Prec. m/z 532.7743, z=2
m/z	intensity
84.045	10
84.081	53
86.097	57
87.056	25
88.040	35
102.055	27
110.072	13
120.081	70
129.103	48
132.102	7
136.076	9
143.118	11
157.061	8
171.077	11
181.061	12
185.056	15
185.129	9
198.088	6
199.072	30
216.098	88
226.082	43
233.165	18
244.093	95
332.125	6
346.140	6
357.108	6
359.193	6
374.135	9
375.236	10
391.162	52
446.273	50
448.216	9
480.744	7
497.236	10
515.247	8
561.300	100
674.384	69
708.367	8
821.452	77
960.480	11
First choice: NEFIDASRL
Conf.: 99%
Modifications: none
Molecular formula: C46H73N13O16
Calculated mass: 1063.5298 Da
Precursor error: +4.0 ppm
Matched intensity: 72%
Bonds covered: 6 of 8
Neutral mass: 1063.534 Da
Peak identities:
84.045	10	imm E-H2O
84.081	53	unknown
86.097	57	imm L/I
87.056	25	a1
88.040	35	imm D
102.055	27	imm E
110.072	13	unknown
120.081	70	imm F
129.103	48	unknown
132.102	7	y1
136.076	9	unknown
143.118	11	unknown
157.061	8	unknown
171.077	11	unknown
181.061	12	unknown
185.056	15	unknown
185.129	9	unknown
198.088	6	unknown
199.072	30	unknown
216.098	88	a2
226.082	43	b2-H2O
233.165	18	unknown
244.093	95	b2
332.125	6	unknown
346.140	6	unknown
357.108	6	unknown
359.193	6	unknown
374.135	9	b3-NH3
375.236	10	y3
391.162	52	b3
446.273	50	y4
448.216	9	unknown
480.744	7	unknown
497.236	10	unknown
515.247	8	unknown
561.300	100	y5
674.384	69	y6
708.367	8	unknown
821.452	77	y7
960.480	11	unknown

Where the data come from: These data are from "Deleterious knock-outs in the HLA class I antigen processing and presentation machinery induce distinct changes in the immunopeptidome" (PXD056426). Sample from Homo sapiens. Sample details: strain: HAP1; material: cultured cells; extract: HLA class I immunopeptides (W6/32 immunoprecipitation). No digest: the peptides were measured without adding a protease. Fragmentation by HCD; spectra measured on Q Exactive HF.